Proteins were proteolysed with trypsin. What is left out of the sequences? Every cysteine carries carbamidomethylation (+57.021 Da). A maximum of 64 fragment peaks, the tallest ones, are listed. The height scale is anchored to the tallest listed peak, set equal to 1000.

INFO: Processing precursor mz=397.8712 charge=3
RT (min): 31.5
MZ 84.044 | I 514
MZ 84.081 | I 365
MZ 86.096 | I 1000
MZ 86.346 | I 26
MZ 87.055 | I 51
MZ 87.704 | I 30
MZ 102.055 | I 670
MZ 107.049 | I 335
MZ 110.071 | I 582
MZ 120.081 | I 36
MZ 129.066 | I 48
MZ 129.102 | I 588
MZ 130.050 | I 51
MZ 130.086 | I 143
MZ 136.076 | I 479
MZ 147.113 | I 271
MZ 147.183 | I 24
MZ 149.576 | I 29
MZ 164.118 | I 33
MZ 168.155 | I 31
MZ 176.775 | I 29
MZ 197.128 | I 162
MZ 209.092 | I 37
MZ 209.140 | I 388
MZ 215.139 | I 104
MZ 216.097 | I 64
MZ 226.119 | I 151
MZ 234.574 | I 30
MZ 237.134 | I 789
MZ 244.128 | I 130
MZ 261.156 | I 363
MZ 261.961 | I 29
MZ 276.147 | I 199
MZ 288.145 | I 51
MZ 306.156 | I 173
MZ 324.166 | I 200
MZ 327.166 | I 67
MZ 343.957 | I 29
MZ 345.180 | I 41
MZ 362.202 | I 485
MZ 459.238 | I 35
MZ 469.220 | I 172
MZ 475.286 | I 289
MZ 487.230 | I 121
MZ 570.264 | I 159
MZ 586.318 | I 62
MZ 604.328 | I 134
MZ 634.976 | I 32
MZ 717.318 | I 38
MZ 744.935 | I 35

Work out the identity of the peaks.
147.113 = y1, 261.156 = y2, 362.202 = y3, 475.286 = y4, 604.328 = y5, 237.134 = b2, 324.166 = b3, 487.230 = b4, 717.318 = b6, 129.102 = y1-H2O, 130.086 = y1-NH3, 244.128 = y2-NH3, 345.180 = y3-NH3, 586.318 = y5-H2O, 306.156 = b3-H2O, 469.220 = b4-H2O, 570.264 = b5-H2O, 209.140 = a2, 197.128 = int. IT-H2O, 215.139 = int. IT, 216.097 = int. TN, 84.044 = imm(E-H2O), 84.081 = imm(K-NH3), 86.096 = imm(L/I), 87.055 = imm(N), 102.055 = imm(E), 110.071 = imm(H), 136.076 = imm(Y)

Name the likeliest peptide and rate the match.
HVSYTEITNK [near certain, 99%]

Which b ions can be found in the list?
b2, b3, b4 and b6.

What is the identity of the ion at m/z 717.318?
The m/z 717.318 peak is b6, meaning the first 6 residues (HVSYTE), charge 1+.

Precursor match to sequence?
Error in ppm: -1.2 (calculated m/z 397.8717).